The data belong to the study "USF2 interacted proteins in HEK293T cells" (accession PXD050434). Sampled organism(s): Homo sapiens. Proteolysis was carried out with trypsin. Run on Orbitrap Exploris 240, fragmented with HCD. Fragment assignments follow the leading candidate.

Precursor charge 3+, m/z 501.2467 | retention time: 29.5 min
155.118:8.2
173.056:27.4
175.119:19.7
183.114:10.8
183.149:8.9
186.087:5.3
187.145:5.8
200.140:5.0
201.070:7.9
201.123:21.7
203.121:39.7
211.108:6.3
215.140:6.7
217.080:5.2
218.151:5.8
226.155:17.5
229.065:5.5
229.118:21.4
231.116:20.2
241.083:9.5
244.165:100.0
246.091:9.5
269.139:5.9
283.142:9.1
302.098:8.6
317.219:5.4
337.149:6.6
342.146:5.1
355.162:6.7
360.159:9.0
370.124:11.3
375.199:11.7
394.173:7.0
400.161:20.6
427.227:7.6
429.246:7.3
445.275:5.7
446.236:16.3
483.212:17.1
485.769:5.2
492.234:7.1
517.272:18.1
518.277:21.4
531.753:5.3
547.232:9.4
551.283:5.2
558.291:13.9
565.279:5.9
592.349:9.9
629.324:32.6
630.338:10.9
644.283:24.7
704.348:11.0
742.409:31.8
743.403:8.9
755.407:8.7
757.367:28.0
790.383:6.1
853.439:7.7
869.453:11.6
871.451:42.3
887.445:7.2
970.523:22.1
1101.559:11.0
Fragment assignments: 429.246 y4, 558.291 y5 +E, 629.324 y6 +A, 742.409 y7 +L, 871.451 y8 +E, 970.523 y9 +V, 485.769 y9²⁺, 1101.559 y10 +M, 551.283 y10²⁺, 173.056 b2 +GD, 302.098 b3 +E, 853.439 y8-H2O, 427.227 y8-H2O²⁺, 283.142 internal-N(-17.03)GK, 342.146 internal-EVM-H2O, 360.159 internal-EVM
Sequence: GDEVMVELAEN(-17.03)GKK (confidence 0.70)
Precursor neutral mass: 1500.718 Da